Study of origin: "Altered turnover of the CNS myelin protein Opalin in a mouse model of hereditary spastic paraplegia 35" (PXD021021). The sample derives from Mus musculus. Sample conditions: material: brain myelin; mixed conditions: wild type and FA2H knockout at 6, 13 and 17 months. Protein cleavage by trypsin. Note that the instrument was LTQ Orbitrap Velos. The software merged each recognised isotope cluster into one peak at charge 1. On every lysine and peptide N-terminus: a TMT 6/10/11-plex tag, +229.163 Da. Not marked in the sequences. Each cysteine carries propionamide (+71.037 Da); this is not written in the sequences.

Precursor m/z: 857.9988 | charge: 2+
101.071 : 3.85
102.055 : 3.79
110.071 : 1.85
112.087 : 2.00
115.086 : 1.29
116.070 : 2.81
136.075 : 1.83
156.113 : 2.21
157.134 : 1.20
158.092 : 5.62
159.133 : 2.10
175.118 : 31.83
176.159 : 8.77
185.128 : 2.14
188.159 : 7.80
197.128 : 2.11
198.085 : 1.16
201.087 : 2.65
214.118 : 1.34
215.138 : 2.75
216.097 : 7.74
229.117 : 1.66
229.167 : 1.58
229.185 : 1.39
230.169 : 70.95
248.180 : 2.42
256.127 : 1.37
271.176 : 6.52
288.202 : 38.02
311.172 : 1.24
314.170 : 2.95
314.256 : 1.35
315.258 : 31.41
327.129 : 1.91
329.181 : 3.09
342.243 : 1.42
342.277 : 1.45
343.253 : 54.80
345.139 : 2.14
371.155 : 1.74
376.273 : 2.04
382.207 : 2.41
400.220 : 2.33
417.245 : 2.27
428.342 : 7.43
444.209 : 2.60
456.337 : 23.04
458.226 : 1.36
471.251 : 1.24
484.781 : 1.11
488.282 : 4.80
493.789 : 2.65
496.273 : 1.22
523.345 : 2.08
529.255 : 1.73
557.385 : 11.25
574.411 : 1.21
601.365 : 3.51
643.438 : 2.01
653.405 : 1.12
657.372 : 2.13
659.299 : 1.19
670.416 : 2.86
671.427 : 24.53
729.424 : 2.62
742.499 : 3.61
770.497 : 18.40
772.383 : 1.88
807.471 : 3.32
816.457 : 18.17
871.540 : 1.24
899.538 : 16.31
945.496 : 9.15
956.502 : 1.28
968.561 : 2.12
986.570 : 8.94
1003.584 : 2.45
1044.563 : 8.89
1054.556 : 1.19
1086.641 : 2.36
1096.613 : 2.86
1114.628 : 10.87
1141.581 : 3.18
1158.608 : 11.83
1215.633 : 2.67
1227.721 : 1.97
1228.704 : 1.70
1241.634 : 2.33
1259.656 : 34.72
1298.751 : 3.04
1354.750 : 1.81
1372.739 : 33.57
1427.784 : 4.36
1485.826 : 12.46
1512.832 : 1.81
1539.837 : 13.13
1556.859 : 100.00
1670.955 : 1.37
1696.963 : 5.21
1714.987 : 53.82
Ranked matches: {"LITNVESQLAEIR": "near certain"}
PTMs: only the fixed ones; Molecular formula: C72[13C]4H132N19[15N]O24; Mass error: +0.2 ppm; Matched intensity: 74%; Bonds covered: 12 of 12; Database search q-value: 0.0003; From protein: Keratin, type I cuticular Ha6 (Krt36, B1AQ75); Position in protein: 354-366; Taxon: Mus musculus; Measured neutral mass: 1713.983 Da
Annotation: 230.17 -> whole tag, 343.25 -> b1, 1714.99 -> precursor, 288.20 -> y2, 1259.66 -> y11, 1372.74 -> y12, 175.12 -> y1, 315.26 -> a1, 671.43 -> b4, 456.34 -> b2, 770.50 -> b5, 816.46 -> y7, 899.54 -> b6, 1158.61 -> y10, 557.39 -> b3, 1114.63 -> b8, 945.50 -> y8, 986.57 -> b7, 1044.56 -> y9, 216.10 -> TN internal, 428.34 -> a2, 271.18 -> y2-NH3, 158.09 -> y1-NH3, 488.28 -> y4, 1427.78 -> b11, 101.07 -> imm Q, 102.06 -> imm E, 742.50 -> a5, 601.37 -> y5, 1141.58 -> y10-NH3, 329.18 -> ITN internal, 1298.75 -> b10, 314.17 -> LAE internal, 1096.61 -> b8-H2O, 215.14 -> IT internal, 201.09 -> AE internal, 729.42 -> y6, 444.21 -> TNVE internal, 400.22 -> y3-NH3, 1241.63 -> y11-H2O, 417.25 -> y3, 345.14 -> ESQ internal, 185.13 -> LA internal, 968.56 -> b7-H2O, 197.13 -> IT-H2O internal, 112.09 -> imm R-NH3, 1227.72 -> b9, 327.13 -> ESQ-H2O internal, 229.12 -> VE internal, 458.23 -> ESQL internal, 214.12 -> NV internal, 871.54 -> a6, 311.17 -> ITN-H2O internal, 471.25 -> y4-NH3, 157.13 -> LA-CO internal, 198.09 -> TN-H2O internal